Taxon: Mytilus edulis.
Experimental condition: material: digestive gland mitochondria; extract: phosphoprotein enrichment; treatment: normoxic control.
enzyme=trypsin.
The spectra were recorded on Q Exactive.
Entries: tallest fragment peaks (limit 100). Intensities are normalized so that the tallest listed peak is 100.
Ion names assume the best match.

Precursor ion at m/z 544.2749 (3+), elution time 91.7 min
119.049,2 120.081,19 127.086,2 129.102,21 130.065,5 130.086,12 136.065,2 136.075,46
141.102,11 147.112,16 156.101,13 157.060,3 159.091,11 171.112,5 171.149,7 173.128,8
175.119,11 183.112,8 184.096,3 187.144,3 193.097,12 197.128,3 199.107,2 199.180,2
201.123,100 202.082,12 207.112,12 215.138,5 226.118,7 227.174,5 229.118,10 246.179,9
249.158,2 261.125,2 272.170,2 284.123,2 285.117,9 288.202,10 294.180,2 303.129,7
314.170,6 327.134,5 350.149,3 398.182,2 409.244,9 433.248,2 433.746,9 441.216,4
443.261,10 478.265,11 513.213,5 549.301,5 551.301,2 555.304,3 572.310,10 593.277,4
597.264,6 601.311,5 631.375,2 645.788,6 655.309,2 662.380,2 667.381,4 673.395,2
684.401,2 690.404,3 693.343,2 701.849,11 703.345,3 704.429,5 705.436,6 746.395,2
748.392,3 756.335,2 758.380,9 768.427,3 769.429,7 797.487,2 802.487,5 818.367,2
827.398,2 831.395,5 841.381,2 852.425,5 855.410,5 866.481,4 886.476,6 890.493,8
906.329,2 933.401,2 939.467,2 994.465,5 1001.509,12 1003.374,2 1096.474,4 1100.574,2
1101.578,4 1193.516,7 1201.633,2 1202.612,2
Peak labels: 129.102: y1-H2O, 130.086: y1-NH3, 136.075: Y immonium, 147.112: y1, 159.091: W immonium, 201.123: a2, 229.118: b2, 246.179: y2, 285.117: internal SNT-H2O, 303.129: internal SNT, 409.244: y3, 513.213: internal WYY, 572.310: y4, 601.311: y9(2+), 693.343: y11-NH3(2+), 701.849: y11(2+), 758.380: y5, 855.410: b8-H2O, 886.476: y6, 1001.509: y7, 1100.574: y8, 1201.633: y9
Candidates:
1. DISNTVDKWYYVK - near certain, 99%
Modified residues: none
Calculated mass: 1629.8039 Da
Precursor error: -0.6 ppm
Cleavages seen: 10 of 12
Protein's organism: Mytilus edulis
Order not shown by the fragments: D1-I2, S3-N4